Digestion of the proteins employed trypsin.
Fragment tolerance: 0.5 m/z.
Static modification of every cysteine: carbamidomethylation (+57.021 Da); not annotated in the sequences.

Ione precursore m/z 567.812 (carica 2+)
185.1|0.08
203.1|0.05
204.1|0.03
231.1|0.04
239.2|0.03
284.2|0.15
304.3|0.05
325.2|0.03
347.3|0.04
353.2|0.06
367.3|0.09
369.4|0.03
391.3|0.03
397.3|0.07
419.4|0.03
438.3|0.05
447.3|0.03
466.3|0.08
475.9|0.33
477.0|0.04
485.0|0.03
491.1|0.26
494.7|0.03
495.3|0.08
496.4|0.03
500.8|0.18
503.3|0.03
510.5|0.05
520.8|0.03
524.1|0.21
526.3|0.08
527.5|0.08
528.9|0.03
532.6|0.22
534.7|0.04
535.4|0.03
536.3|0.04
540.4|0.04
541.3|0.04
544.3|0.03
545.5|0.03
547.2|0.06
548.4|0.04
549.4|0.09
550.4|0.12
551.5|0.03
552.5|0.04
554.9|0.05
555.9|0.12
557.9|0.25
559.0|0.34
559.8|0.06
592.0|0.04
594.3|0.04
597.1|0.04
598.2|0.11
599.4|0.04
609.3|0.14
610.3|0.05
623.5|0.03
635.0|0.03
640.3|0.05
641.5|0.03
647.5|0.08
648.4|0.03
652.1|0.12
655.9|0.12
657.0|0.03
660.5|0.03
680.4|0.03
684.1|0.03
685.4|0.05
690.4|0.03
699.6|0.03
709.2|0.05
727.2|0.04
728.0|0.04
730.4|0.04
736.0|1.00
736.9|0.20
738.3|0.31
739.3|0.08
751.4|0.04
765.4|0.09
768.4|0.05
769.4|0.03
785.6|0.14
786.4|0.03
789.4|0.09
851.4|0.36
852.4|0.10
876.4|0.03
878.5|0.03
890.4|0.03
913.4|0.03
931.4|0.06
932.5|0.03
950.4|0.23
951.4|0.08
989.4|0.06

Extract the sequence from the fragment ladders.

The neutral mass calculated from the precursor m/z 567.812 and charge 2+ is 1133.609 Da.

y ladder (C-terminus first), start = water + proton (19.018):
y(n) 367.3: +348.3 = a gap of unknown composition
y(n) 438.3: +71.0 = A
y(n) 495.3: +57.0 = G
y(n) 609.3: +114.0 = N
y(n) 738.3: +129.0 = E
y(n) 851.4: +113.1 = L/I
y(n) 950.4: +99.0 = V
Mass difference, last y ion to MH+: 184.2 = a gap that could be A + L/I, or P + S

Starting from a proton (1.007), the b series reads from the N-terminus:
b2 185.1: +184.1 = a gap that could be A + L/I, or P + S
b3 284.2: +99.1 = V
b4 397.3: +113.1 = L/I
b5 526.3: +129.0 = E
b6 640.3: +114.0 = N
b(n) 768.4: +128.1 = a gap that could be K/Q, or A + G
b(n) 931.4: +163.0 = Y
From the last b ion to the whole peptide (MH+ - H2O): 185.2 = a gap that could be A + N, or G + K/Q

Putting the steps together: (184.1 Da)VLENGAY(185.2 Da). This is not a full sequence. Each L may be isoleucine.

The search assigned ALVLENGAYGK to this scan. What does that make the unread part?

The gap of 184.1 is AL, calculated 184.121.
The gap of 185.2 is GK, calculated 185.116.
The whole peptide comes to 1133.608 Da, against 1133.609 measured.

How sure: 99%
Explained peaks:
185.1: b(2)
284.2: b(3)
367.3: y(3)
397.3: b(4)
438.3: y(4)
475.9: y(9)++
495.3: y(5)
496.4: y(5) isotope
526.3: b(5)
532.6: y(10)++
559.0: precursor-H2O++
609.3: y(6)
610.3: y(6) isotope
640.3: b(6)
680.4: b(7)-NH3
738.3: y(7)
739.3: y(7) isotope
751.4: b(8)-NH3
768.4: b(8)
851.4: y(8)
852.4: y(8) isotope
931.4: b(9)
950.4: y(9)
951.4: y(9) isotope